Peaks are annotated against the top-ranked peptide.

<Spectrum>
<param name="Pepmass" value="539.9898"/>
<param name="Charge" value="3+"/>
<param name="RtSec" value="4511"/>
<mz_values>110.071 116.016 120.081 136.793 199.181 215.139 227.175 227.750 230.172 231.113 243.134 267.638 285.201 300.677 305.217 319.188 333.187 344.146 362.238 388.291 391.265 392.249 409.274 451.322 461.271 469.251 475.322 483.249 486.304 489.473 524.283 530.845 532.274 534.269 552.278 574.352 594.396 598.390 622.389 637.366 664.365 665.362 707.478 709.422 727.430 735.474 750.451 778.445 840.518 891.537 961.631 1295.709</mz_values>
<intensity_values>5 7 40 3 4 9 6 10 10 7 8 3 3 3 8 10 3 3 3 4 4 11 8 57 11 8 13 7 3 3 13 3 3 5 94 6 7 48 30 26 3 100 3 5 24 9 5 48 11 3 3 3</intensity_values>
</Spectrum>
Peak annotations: {"b3": 665.36, "b2": 552.28, "y1": 451.32, "b4": 778.45, "y2": 598.39, "Imm-F": 120.08, "a3": 637.37, "y3": 727.43, "a2": 524.28, "b1": 392.25, "y4": 840.52, "int LE-CO": 215.14, "tag ion": 305.22, "int LE": 243.13, "int II": 227.18, "a4": 750.45, "y3-H2O": 709.42, "b2-H2O": 534.27, "int II-CO": 199.18, "b5": 891.54}
Plausible peptides:
1. (+304.21)-SC(+57.02)IILEFK(+304.21)	0.99
Chemical formula: C62[13C]14H126N12[15N]4O19S; Calculated mass: 1616.9457 Da; Share of listed intensity explained: 73%; Protein: Cleavage and polyadenylation specificity factor subunit 3 (CPSF3, Q9UKF6); Position in protein: 26-33; Precursor neutral mass: 1616.948 Da

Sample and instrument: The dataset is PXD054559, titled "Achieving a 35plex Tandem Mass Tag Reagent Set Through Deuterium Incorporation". The material is from Homo sapiens. The sample: material: cells. The protease here was trypsin. Precursors were fragmented using HCD.